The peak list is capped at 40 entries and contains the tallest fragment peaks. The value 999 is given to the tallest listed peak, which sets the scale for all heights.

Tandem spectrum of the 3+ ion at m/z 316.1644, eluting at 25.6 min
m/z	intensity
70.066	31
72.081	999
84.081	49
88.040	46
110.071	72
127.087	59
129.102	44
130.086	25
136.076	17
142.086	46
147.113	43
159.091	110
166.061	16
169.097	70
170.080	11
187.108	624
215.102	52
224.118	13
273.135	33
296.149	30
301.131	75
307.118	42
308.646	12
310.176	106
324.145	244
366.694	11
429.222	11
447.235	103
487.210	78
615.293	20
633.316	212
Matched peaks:
m/z 147.11: y(1)
m/z 310.18: y(2)
m/z 447.24: y(3)
m/z 224.12: y(3)^2+
m/z 633.32: y(4)
m/z 366.69: y(5)^2+
m/z 215.10: b(2)
m/z 129.10: y(1)-H2O
m/z 130.09: y(1)-NH3
m/z 429.22: y(3)-H2O
m/z 308.65: y(4)-NH3^2+
m/z 187.11: a(2)
m/z 273.14: internal HY-CO
m/z 296.15: internal WH-CO
m/z 301.13: internal HY
m/z 324.15: internal WH
m/z 487.21: internal WHY
m/z 72.08: immonium V
m/z 84.08: immonium K-NH3
m/z 88.04: immonium D
m/z 110.07: immonium H
m/z 136.08: immonium Y
m/z 159.09: immonium W
Top hit: VDVWHYK
Estimated confidence: 0.99
Formula: C46H63N11O11
Calculated mass: 945.4709 Da
Intensity explained: 91%
Bonds covered: 5 of 6
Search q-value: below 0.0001
Residues whose order the peaks leave open: V1-D2

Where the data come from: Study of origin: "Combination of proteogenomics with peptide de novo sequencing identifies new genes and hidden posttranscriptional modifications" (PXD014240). Organism(s): Sordaria macrospora. Recorded for this sample: strain: R19027 (wild type); genotype: wild type; genome: PRJNA391581; material: mycelium; time: 7 days; medium: BMM liquid medium; method: trypsin digestion, pH 8. Protease for the digest: trypsin.